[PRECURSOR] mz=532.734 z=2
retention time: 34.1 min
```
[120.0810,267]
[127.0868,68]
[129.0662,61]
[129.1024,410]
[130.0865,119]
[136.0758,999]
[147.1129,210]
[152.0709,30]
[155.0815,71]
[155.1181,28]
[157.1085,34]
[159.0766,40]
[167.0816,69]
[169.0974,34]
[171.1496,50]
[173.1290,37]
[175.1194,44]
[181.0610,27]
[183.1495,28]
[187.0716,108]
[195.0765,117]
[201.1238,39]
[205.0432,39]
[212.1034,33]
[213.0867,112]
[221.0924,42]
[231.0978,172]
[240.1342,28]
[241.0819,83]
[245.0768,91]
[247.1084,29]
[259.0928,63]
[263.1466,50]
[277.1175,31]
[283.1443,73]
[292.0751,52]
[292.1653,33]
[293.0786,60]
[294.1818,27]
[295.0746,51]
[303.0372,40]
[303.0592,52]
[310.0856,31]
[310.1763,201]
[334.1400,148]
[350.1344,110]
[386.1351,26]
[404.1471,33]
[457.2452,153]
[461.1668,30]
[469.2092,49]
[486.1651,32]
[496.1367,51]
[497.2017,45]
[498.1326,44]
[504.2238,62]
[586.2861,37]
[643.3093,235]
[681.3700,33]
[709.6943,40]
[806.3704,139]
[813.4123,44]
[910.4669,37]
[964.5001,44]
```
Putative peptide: EEYGEFYK, probability 99%
Modifications: none | Elemental formula: C50H65N9O17 | Calculated mass: 1063.4498 Da | Peptide ends: one end was not made by the enzyme
Annotated peaks: {"Imm-F": 120.0810, "y1-18": 129.1024, "y1-17": 130.0865, "Imm-Y": 136.0758, "y1": 147.1129, "int(GE-28)": 159.0766, "int(GE)": 187.0716, "int(YG)": 221.0924, "a2": 231.0978, "b2-18": 241.0819, "b2": 259.0928, "int(EF)": 277.1175, "y2-18": 292.1653, "y2": 310.1763, "int(GEF)": 334.1400, "int(EYG)": 350.1344, "b3-18": 404.1471, "y3": 457.2452, "b4-18": 461.1668, "int(YGEF)": 497.2017, "y4": 586.2861, "y5": 643.3093, "y6": 806.3704}

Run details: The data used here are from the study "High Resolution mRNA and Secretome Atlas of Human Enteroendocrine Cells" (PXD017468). The sample was prepared from Homo sapiens. Sample details: material: organoid conditioned medium; treatment: forskolin; dose: 10 µM; time: 24 h secretion after 5 days differentiation; extract: 10 kDa filtrate, endogenous peptides. Peptides were produced with trypsin as the protease. Spectra from Q Exactive HF, fragmentation method HCD.